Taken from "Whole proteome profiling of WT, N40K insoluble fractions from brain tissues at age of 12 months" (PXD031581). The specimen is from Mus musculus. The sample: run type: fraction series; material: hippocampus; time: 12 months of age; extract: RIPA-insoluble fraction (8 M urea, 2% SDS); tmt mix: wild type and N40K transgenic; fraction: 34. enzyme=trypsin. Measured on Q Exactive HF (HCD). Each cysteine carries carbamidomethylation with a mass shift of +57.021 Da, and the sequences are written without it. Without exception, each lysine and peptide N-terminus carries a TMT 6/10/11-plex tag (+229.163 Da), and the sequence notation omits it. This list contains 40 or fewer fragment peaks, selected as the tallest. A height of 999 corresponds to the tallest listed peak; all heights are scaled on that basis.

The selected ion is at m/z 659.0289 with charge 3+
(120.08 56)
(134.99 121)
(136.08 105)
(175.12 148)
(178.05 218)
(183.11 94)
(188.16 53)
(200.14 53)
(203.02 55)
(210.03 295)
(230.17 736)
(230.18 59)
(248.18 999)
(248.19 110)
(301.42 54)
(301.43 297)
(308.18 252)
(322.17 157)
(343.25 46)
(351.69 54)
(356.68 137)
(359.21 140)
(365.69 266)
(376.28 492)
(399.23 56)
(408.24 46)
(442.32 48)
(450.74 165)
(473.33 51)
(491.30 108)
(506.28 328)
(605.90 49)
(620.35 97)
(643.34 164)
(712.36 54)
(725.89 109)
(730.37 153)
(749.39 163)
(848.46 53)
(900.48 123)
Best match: EFHSIGVQVEEDK
P(correct): 90%
Alternative assignments: none
PTMs: only the fixed ones
Elemental formula: C82[13C]8H141N19[15N]2O28
Calculated monoisotopic mass: 1974.0464 Da
Share of listed intensity explained: 50%
Bond coverage: 10 of 12
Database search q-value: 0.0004
Protein match: Disks large-associated protein 3 (Dlgap3, Q6PFD5)
Residues the ladder does not order: I5-G6, V7-Q8
What each peak is:
(120.08 56) (imm. F)
(134.99 121) (?)
(136.08 105) (?)
(175.12 148) (?)
(178.05 218) (?)
(183.11 94) (?)
(188.16 53) (?)
(200.14 53) (?)
(203.02 55) (?)
(210.03 295) (?)
(230.17 736) (tag ion)
(230.18 59) (?)
(248.18 999) (?)
(248.19 110) (?)
(301.42 54) (?)
(301.43 297) (?)
(308.18 252) (?)
(322.17 157) (b3++)
(343.25 46) (?)
(351.69 54) (?)
(356.68 137) (b4-H2O++)
(359.21 140) (b1)
(365.69 266) (b4++)
(376.28 492) (y1)
(399.23 56) (?)
(408.24 46) (?)
(442.32 48) (?)
(450.74 165) (b6++)
(473.33 51) (?)
(491.30 108) (y2)
(506.28 328) (b2)
(605.90 49) (?)
(620.35 97) (y3)
(643.34 164) (b3)
(712.36 54) (b4-H2O)
(725.89 109) (?)
(730.37 153) (b4)
(749.39 163) (y4)
(848.46 53) (y5)
(900.48 123) (b6)